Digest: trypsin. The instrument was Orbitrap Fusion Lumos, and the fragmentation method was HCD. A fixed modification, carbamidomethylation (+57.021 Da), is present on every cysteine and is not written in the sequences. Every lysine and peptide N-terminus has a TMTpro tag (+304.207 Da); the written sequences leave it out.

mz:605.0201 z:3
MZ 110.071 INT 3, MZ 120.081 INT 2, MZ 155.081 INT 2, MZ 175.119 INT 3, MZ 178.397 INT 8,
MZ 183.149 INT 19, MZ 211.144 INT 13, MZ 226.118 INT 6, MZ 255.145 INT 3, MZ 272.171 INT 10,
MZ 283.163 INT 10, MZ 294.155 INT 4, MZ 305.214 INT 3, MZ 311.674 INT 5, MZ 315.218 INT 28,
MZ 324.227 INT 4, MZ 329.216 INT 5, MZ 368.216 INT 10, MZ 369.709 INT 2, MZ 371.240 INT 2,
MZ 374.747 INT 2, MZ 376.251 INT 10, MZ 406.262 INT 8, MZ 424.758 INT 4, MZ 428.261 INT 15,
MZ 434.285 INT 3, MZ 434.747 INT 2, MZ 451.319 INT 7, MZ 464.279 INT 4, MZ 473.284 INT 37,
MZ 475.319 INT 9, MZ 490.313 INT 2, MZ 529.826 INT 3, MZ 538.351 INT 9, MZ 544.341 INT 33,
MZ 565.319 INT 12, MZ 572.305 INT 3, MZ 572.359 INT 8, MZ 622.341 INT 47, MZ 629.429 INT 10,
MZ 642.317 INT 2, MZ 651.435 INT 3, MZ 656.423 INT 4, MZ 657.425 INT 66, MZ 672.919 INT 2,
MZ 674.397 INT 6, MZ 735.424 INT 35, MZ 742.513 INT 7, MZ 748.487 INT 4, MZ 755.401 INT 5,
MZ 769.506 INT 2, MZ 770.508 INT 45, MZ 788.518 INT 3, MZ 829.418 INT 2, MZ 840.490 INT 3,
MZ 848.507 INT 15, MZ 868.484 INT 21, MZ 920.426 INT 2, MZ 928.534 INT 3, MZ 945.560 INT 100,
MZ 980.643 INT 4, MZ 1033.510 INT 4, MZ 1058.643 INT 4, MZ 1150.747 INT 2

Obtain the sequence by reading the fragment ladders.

A neutral mass of 1812.038 Da follows from the precursor at m/z 605.0201 with charge 3+.

y ladder (C-terminus first), start = water + proton (19.018):
y1 175.119: +156.101 = R
y2 272.171: +97.052 = P
y3 371.240: +99.069 = V
y4 428.261: +57.021 = G
y5 565.319: +137.058 = H
y6 622.341: +57.022 = G
y7 735.424: +113.083 = L/I
y8 848.507: +113.083 = L/I
y9 945.560: +97.053 = P
y10 1058.643: +113.083 = L/I
Going from the last y ion to the whole peptide (MH+): 754.40 = a gap, not read here

b series, read from the N-terminus, starting from a proton (1.007):
b1 376.251: +375.244 = A with the terminal +304.21
b2 475.319: +99.068 = V
b3 642.317: +166.998 = S(+79.97)
b4 755.401: +113.084 = L/I
b5 868.484: +113.083 = L/I

Calculated mass 1812.035 Da; matched peptide AVS(+79.97)ILPLLGHGVPR. The masses do not tell L from I, so that choice is not read from the ladders.

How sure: almost certain
Labelled peaks:
imm(H)	110.07
y1	175.12
int LP-CO	183.15
int LP	211.14
y2-NH3	255.15
y2	272.17
y5^2+	283.16
int HGV	294.16
tag ion	305.21
y6^2+	311.67
int ILP	324.23
y7^2+	368.22
y3	371.24
b1	376.25
y8^2+	424.76
y4	428.26
y9^2+	473.28
b2	475.32
y10^2+	529.83
b3-H3PO4	544.34
y5	565.32
parent-H3PO4^3+	572.36
y6	622.34
b3	642.32
b4-H3PO4	657.43
b11-H3PO4^2+	672.92
y7	735.42
b4	755.40
b5-H3PO4	770.51
a5	840.49
y8	848.51
b5	868.48
y9-NH3	928.53
y9	945.56
b7-H3PO4	980.64
y10	1058.64
b9-H3PO4	1150.75